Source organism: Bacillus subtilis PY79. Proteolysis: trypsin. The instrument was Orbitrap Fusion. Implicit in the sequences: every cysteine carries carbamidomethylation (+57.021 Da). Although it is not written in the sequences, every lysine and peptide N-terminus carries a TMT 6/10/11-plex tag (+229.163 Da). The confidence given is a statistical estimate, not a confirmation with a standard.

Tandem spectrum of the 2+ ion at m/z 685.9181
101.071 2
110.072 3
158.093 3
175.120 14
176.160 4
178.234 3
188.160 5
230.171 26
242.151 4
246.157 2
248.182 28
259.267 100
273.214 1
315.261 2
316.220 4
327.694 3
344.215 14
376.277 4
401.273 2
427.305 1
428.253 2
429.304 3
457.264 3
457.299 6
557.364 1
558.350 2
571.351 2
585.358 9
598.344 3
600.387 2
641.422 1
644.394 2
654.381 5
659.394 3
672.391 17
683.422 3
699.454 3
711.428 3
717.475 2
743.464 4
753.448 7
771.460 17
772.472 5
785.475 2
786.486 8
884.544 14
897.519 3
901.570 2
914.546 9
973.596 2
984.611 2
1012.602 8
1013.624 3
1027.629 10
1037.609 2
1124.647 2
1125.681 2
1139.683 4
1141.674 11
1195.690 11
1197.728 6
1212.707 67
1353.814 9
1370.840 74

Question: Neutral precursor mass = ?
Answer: Subtract 1.00728 from the m/z and multiply the result by 2: 1369.822 Da.

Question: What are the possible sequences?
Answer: NLQSVLQLAR (high, 99%)

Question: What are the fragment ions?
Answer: [(101.071, "imm(Q)"), (158.093, "y1-NH3"), (175.120, "y1"), (230.171, "whole tag"), (246.157, "y2"), (316.220, "a1"), (344.215, "b1"), (428.253, "int LQSV"), (429.304, "a2"), (457.299, "b2"), (557.364, "a3"), (585.358, "b3"), (600.387, "y5"), (644.394, "a4"), (654.381, "b4-H2O"), (672.391, "b4"), (699.454, "y6"), (743.464, "a5"), (753.448, "b5-H2O"), (771.460, "b5"), (786.486, "y7"), (884.544, "b6"), (897.519, "y8-NH3"), (914.546, "y8"), (984.611, "a7"), (1012.602, "b7"), (1027.629, "y9"), (1125.681, "b8"), (1370.840, "precursor")]

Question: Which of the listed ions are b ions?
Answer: b1, b2, b3, b4, b5, b6, b7 and b8.